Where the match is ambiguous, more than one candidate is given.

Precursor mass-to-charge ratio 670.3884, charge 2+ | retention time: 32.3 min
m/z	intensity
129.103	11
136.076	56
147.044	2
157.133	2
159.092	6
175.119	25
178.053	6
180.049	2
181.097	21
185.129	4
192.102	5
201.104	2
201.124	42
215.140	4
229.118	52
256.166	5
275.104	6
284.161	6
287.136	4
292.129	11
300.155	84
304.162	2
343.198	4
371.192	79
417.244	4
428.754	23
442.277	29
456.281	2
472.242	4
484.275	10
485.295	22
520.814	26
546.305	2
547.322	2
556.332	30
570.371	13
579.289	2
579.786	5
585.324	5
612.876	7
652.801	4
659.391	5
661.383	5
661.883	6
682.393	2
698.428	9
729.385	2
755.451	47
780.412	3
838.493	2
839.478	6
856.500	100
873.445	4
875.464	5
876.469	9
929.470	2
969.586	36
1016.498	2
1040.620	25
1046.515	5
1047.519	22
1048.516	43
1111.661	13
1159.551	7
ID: DLAAITGQKPAVR - 0.99
Mods: none
Theoretical neutral mass: 1338.7619 Da
Bonds covered: 10 of 12
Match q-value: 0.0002
Species: Frankia alni
Neutral mass: 1338.762 Da
Order taken from the database: P10-V12
Ions assigned: int(LA-CO) (157.133) | y1 (175.119) | int(LA) (185.129) | a2 (201.124) | int(IT) (215.140) | b2 (229.118) | int(LAA) (256.166) | int(TGQ) (287.136) | b3 (300.155) | a4 (343.198) | b4 (371.192) | y8^2 (428.754) | y4 (442.277) | a5 (456.281) | b5 (484.275) | y9^2 (485.295) | y10^2 (520.814) | y11-H2O^2 (547.322) | y11^2 (556.332) | y5 (570.371) | b6 (585.324) | y12^2 (612.876) | p-H2O^2 (661.383) | p-H2O^2+i (661.883) | y6 (698.428) | y7 (755.451) | y8-H2O (838.493) | y8-NH3 (839.478) | y8 (856.500) | y9 (969.586) | y10 (1040.620) | y11 (1111.661)

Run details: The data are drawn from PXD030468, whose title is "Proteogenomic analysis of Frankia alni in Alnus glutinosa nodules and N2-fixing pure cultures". Sample: Frankia alni. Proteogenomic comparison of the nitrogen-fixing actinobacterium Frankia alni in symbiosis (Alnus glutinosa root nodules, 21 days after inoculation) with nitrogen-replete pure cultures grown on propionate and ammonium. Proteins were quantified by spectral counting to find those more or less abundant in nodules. The sample: strain: ACN14a. The digest was prepared with trypsin. Recorded on Q Exactive HF.